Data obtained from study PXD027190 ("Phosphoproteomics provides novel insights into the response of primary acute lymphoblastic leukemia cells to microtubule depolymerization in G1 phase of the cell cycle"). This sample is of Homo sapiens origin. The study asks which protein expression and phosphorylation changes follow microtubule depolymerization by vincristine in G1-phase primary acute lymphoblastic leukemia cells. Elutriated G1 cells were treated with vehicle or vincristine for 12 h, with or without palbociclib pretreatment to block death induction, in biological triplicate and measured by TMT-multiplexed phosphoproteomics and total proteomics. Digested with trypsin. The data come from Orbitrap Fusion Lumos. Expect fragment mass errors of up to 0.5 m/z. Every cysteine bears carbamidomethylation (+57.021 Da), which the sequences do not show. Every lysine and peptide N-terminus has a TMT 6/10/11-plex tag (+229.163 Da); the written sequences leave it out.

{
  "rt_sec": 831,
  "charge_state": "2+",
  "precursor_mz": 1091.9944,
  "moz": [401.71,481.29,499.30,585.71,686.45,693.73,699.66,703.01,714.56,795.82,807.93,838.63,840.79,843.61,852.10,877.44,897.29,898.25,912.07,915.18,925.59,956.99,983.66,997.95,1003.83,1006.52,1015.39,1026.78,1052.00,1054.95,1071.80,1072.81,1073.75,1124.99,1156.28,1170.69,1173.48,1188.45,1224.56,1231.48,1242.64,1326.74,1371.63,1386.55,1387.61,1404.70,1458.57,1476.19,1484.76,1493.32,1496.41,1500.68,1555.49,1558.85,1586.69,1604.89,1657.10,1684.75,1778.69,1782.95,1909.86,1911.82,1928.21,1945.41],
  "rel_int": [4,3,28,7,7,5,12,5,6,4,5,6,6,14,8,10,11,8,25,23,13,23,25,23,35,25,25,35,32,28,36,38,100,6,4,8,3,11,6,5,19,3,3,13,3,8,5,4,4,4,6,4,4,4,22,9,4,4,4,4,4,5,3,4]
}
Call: QAREES(ph)EESEAEPVQR
Certainty: 80%
Competing matches: QAREESEES(ph)EAEPVQR (confidence 15%)
Precursor neutral mass: 2181.974 Da
Peak annotations (first sequence): 481.29 -> y4-H2O, 499.30 -> y4, 699.66 -> y6, 714.56 -> b4, 843.61 -> b5, 1170.69 -> b8-H3PO4, 1173.48 -> y10, 1242.64 -> y11-H3PO4, 1371.63 -> y12-H3PO4, 1386.55 -> b10-H3PO4, 1387.61 -> b10-H3PO4 isotope, 1484.76 -> b10, 1500.68 -> y13-H3PO4, 1586.69 -> b12-H3PO4, 1684.75 -> b12, 1782.95 -> b14-H3PO4